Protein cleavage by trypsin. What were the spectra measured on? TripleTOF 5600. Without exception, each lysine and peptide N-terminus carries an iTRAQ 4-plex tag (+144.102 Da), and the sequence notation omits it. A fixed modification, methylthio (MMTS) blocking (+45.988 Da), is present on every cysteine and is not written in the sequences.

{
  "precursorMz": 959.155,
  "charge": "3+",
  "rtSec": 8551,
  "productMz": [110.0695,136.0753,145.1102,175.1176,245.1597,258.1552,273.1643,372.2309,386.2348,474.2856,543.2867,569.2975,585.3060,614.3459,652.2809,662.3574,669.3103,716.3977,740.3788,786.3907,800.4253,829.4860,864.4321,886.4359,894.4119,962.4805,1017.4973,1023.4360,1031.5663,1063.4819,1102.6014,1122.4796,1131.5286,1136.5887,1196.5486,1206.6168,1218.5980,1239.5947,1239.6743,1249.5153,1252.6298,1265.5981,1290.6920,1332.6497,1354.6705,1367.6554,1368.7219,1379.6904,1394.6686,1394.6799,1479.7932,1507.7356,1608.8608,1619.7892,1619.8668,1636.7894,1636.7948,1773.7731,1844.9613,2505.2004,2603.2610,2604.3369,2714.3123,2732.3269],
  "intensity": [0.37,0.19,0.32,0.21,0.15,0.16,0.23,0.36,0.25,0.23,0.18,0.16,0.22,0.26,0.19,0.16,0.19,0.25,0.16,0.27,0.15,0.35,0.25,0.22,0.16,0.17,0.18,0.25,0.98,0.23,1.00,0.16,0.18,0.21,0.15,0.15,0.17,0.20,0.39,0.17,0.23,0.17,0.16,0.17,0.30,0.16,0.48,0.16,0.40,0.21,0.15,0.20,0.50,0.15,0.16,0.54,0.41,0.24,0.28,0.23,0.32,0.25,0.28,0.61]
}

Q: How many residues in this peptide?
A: The peptide has 22 residues.

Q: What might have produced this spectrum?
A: QVLEHNRDEEIEHAAMILEWLR (secure)

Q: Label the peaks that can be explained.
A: 1102.6014 [y9]; 1031.5663 [y8]; 1368.7219 [y11]; 1636.7948 [b12]; 1239.6743 [y10]; 110.0695 [imm. H]; 372.2309 [b2]; 829.4860 [y6]; 145.1102 [cleaved tag]; 2603.2610 [y21]; 716.3977 [y5]; 1252.6298 [y20^2+]; 273.1643 [b1]; 474.2856 [y3]; 585.3060 [y4-H2O]; 1394.6799 [b10]; 175.1176 [y1]; 1136.5887 [b8]; 1507.7356 [b11]; 1131.5286 [y18^2+]; 543.2867 [y9-NH3^2+]; 1619.7892 [b12-NH3]

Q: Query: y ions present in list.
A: y1, y3, y5, y6, y8, y9, y10, y11, y18, y20 and y21.

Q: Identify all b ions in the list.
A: b1, b2, b8, b10, b11 and b12.

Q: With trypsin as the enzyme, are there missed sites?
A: The enzyme failed to cut after R7, giving a count of 1.